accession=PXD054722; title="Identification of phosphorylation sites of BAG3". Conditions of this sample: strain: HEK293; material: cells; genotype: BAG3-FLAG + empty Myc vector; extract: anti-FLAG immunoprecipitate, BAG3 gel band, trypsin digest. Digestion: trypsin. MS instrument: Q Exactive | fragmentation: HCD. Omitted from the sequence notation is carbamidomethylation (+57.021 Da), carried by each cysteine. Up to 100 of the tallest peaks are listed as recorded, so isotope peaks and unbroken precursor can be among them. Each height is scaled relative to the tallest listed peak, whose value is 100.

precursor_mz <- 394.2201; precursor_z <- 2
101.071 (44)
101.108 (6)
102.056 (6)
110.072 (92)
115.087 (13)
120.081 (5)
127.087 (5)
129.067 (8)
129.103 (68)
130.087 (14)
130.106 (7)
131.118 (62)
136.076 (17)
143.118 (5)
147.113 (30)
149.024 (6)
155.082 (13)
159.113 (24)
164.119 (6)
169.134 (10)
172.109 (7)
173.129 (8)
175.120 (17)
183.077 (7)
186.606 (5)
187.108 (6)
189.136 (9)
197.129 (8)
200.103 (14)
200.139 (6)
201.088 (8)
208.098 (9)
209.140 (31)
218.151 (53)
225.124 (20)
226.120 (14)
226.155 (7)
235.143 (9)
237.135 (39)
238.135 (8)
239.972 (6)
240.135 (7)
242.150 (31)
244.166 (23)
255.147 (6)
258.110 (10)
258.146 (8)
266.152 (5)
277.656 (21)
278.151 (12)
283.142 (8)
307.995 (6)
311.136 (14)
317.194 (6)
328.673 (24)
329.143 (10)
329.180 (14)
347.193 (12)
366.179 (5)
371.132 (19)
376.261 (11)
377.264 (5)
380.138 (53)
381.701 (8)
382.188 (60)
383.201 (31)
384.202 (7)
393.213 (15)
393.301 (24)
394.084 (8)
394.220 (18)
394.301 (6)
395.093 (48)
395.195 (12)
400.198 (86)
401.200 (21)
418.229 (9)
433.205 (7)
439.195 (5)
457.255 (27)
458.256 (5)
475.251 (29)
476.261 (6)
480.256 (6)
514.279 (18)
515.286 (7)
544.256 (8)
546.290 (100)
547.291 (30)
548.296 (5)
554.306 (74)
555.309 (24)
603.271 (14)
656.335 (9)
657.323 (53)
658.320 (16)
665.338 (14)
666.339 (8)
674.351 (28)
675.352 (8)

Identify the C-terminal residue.
K, lysine.

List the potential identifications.
IQAGAEAK
Reliability: confident

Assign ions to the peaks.
101.071  immonium Q
101.108  immonium K
102.056  immonium E
129.103  y(1)-H2O
130.087  y(1)-NH3
130.106  y(1)-H2O iso1
147.113  y(1)
200.103  AGA internal
200.139  y(2)-H2O
218.151  y(2)
225.124  b(2)-NH3
242.150  b(2)
258.110  GAE internal
328.673  y(7)-H2O 2+
329.143  AGAE internal
329.180  y(3)-H2O
347.193  y(3)
394.220  p 2+
418.229  y(4)
475.251  y(5)
546.290  y(6)
547.291  y(6) iso1
548.296  y(6) iso2
656.335  y(7)-H2O
657.323  y(7)-NH3
658.320  y(7)-NH3 iso1
674.351  y(7)
675.352  y(7) iso1

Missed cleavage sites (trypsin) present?
None were missed.